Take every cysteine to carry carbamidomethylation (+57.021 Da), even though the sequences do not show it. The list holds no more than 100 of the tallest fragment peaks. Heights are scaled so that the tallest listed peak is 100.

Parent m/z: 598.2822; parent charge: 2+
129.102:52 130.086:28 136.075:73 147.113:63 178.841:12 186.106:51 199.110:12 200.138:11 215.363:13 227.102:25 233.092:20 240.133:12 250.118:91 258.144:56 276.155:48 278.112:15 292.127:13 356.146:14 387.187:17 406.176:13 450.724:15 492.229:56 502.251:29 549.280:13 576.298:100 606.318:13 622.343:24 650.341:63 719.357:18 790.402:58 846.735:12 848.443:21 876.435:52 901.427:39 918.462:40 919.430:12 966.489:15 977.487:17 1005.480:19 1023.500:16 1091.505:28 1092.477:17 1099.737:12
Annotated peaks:
129.102 y1-H2O
130.086 y1-NH3
136.075 imm Y
147.113 y1
250.118 a2
258.144 y2-H2O
276.155 y2
278.112 b2
292.127 internal YQ
387.187 y3-H2O
406.176 b3
450.724 y8-H2O^2+
492.229 y4
719.357 y6
790.402 y7
901.427 y8-NH3
918.462 y8
Assignment: NYQANISEEK (confidence 99%)
PTMs: none
Molecular formula: C50H78N14O20
Error: -1.5 ppm
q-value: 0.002

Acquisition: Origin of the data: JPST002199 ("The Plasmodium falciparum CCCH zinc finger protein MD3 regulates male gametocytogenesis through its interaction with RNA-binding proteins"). Recorded for this sample: organism: Plasmodium falciparum. enzyme=trypsin. Fragment ions were generated by HCD.